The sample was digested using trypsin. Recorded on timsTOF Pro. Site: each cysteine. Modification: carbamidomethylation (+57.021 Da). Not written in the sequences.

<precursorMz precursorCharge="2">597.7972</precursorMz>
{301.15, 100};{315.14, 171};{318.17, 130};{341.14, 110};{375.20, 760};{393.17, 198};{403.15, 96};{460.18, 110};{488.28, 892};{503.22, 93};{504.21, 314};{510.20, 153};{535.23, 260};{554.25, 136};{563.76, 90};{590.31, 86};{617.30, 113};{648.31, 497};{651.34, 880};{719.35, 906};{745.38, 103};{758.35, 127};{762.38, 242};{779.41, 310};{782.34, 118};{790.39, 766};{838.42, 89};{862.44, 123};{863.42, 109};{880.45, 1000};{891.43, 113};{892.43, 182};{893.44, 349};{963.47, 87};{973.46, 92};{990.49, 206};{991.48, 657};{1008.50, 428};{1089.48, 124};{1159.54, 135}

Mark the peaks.
318.17 (y3); 375.20 (y4); 488.28 (y5); 651.34 (y6); 779.41 (y7); 880.45 (y8); 1008.50 (y9); 315.14 (b2); 301.15 (y3-NH3); 762.38 (y7-NH3); 862.44 (y8-H2O); 863.42 (y8-NH3); 990.49 (y9-H2O); 991.48 (y9-NH3); 393.17 (internal TQY)

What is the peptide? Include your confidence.
WQTQYIGGNK (confidence 99%)
Further peaks fit a co-eluting peptide: DDATAAIECAR (2+, m/z 596.77): 535.23 (y4); 648.31 (y5); 719.35 (y6); 790.39 (y7); 891.43 (y8)